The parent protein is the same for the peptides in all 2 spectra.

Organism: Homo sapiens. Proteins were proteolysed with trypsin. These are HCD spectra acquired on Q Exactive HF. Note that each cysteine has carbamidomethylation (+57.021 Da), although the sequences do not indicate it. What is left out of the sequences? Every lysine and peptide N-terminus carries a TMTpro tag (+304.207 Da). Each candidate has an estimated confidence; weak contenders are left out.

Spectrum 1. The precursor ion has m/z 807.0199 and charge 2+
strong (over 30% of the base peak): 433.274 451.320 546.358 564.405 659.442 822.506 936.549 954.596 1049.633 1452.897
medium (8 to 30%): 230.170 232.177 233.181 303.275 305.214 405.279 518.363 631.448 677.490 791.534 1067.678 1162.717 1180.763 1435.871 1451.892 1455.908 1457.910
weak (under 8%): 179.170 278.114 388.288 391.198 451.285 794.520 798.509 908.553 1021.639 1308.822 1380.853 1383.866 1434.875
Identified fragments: 451.320 = y1+ +K; 564.405 = y2+ +L; 677.490 = y3+ +L; 791.534 = y4+ +N; 954.596 = y5+ +Y; 1067.678 = y6+ +I; 1180.763 = y7+ +L; 433.274 = b1+ +Q; 546.358 = b2+ +L; 659.442 = b3+ +I; 822.506 = b4+ +Y; 936.549 = b5+ +N; 1049.633 = b6+ +L; 1162.717 = b7+ +L; 405.279 = a1+; 518.363 = a2+; 631.448 = a3+; 908.553 = a5+; 1021.639 = a6+; 798.509 = parent-NH3++; 278.114 = internal YN; 391.198 = internal IYN; 305.214 = whole tag
Peptide call: QLIYNLLK
Probability correct: 99%

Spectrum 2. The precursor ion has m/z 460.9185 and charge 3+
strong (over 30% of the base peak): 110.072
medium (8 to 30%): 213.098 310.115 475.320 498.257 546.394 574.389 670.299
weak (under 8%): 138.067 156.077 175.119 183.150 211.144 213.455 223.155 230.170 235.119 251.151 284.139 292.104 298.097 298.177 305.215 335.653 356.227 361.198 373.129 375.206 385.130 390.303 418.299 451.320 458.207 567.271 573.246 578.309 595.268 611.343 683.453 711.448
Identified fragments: 213.098 = y2+ +HG; 373.129 = y3+ +C; 573.246 = y5+ +LS; 670.299 = y6+ +P; 335.653 = y6++; 418.299 = b1+ +L; 475.320 = b2+ +G; 574.389 = b3+ +V; 711.448 = b4+ +H; 356.227 = b4++; 390.303 = a1+; 546.394 = a3+; 683.453 = a4+; 183.150 = internal PL-CO; 211.144 = internal PL; 235.119 = internal HP; 298.097 = internal CH; 298.177 = internal PLS; 385.130 = internal SCH; 458.207 = internal PLSC; 595.268 = internal PLSCH; 110.072 = imm(H); 305.215 = whole tag
Peptide call: LGVHPLSCHG
Probability correct: 99%

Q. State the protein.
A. L-lactate dehydrogenase A chain (LDHA, P00338).

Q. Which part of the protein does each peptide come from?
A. QLIYNLLK (7-14), LGVHPLSCHG (178-187).

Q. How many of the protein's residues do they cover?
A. They cover 5% of the protein, 18 of its 332 residues.